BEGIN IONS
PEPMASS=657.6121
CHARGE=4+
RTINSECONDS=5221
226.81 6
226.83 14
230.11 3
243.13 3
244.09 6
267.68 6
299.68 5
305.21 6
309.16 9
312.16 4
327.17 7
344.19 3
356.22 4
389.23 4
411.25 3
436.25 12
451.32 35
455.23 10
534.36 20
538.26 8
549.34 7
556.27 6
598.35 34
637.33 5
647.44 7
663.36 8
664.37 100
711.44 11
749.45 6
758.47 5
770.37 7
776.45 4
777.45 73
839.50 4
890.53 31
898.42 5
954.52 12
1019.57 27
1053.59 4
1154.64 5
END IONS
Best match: (tmtpro)-MLDILEPTQQTVDQLM(ox)K(tmtpro), high, 99%
Mods: a TMTpro tag on the N-terminus, oxidation on M16 and a TMTpro tag on K17
Formula: C102[13C]14H197N23[15N]4O36S2
Error: -0.5 ppm
Matched intensity: 86%
Source protein: Small ribosomal subunit protein uS10 (rpsJ, Q6MJ14)
Residues: 73-89
Species: Bdellovibrio bacteriovorus
Fragment assignments: 230.11: internal TQ; 243.13: internal LE; 244.09: internal DQ; 267.68: y2-CH4SO 2+; 299.68: y2 2+; 305.21: whole tag; 309.16: internal PTQ-H2O; 327.17: internal PTQ; 356.22: y3 2+; 436.25: b1; 451.32: y1; 455.23: internal PTQQ; 534.36: y2-CH4SO; 549.34: b2; 556.27: internal PTQQT; 598.35: y2; 647.44: y3-CH4SO; 664.37: b3; 711.44: y3; 749.45: a4; 777.45: b4; 839.50: y4; 890.53: b5; 954.52: y5; 1019.57: b6; 1053.59: y6; 1154.64: y7

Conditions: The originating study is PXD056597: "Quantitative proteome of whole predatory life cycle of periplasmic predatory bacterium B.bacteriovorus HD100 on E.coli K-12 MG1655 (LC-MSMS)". Biological source: Bdellovibrio bacteriovorus HD100. Sample details: strain: HD100 and K-12 MG1655; material: cell pellet; genotype: wild type; medium: Ca/HEPES buffer. The digestion used trypsin. Instrument of acquisition: Orbitrap Fusion Lumos.